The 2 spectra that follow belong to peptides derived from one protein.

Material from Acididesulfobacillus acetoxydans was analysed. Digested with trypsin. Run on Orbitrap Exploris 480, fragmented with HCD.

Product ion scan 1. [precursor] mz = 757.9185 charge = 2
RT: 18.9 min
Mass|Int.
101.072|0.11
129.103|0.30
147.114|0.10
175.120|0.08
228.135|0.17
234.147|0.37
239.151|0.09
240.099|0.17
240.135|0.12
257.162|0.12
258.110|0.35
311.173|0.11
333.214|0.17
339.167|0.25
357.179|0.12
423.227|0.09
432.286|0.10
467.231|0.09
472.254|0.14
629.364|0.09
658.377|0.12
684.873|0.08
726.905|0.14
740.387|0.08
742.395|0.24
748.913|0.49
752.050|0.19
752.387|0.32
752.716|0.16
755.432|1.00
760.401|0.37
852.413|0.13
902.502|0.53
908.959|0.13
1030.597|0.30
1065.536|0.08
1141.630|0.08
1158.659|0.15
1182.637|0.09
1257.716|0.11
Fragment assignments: 147.114 [y1]; 234.147 [y2]; 333.214 [y3]; 432.286 [y4]; 658.377 [y6]; 755.432 [y7]; 902.502 [y8]; 1030.597 [y9]; 1158.659 [y10]; 1257.716 [y11]; 629.364 [y11^2]; 258.110 [b2]; 357.179 [b3]; 760.401 [b6]; 1182.637 [b10]; 684.873 [b12^2]; 129.103 [y1-H2O]; 1141.630 [y10-NH3]; 240.099 [b2-H2O]; 339.167 [b3-H2O]; 467.231 [b4-H2O]; 742.395 [b6-H2O]; 1065.536 [b9-H2O]; 748.913 [precursor-H2O^2]; 228.135 [internal QV]; 257.162 [internal QK]; 423.227 [internal PPEV]; 101.072 [Q immonium]
Peptide candidates:
#1 EQVQKFPPEVVSK - almost certain

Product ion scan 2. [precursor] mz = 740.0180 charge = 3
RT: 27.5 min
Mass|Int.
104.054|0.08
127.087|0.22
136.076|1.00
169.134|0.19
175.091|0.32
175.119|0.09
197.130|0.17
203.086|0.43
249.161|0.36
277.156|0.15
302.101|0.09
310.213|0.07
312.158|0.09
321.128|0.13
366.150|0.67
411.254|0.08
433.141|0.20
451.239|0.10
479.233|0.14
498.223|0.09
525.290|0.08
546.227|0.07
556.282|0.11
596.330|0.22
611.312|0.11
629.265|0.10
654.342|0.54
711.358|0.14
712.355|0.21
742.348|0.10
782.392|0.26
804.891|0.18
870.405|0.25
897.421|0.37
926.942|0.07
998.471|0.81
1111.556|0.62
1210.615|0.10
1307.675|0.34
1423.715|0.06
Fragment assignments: 175.119 [y1]; 411.254 [y3]; 525.290 [y4]; 596.330 [y5]; 711.358 [y6]; 782.392 [y7]; 897.421 [y8]; 998.471 [y9]; 1111.556 [y10]; 556.282 [y10^2]; 1210.615 [y11]; 1307.675 [y12]; 654.342 [y12^2]; 804.891 [y15^2]; 870.405 [y16^2]; 926.942 [y17^2]; 203.086 [b2]; 366.150 [b3]; 479.233 [b4]; 175.091 [a2]; 451.239 [a4]; 169.134 [internal PV-CO]; 197.130 [internal PV]; 249.161 [internal YI-CO]; 277.156 [internal YI]; 302.101 [internal GED]; 310.213 [internal PVL]; 312.158 [internal DPV]; 433.141 [internal MGED]; 104.054 [M immonium]; 136.076 [Y immonium]
Peptide candidates:
#1 AMYIMGEDPVLTDADANHVR - almost certain

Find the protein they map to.
Formate dehydrogenase (DEACI_0613, A0A8S0WMR2).

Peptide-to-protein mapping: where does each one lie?
EQVQKFPPEVVSK (113-125), AMYIMGEDPVLTDADANHVR (252-271).

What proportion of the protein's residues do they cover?
6%, that is 33 of 535 residues.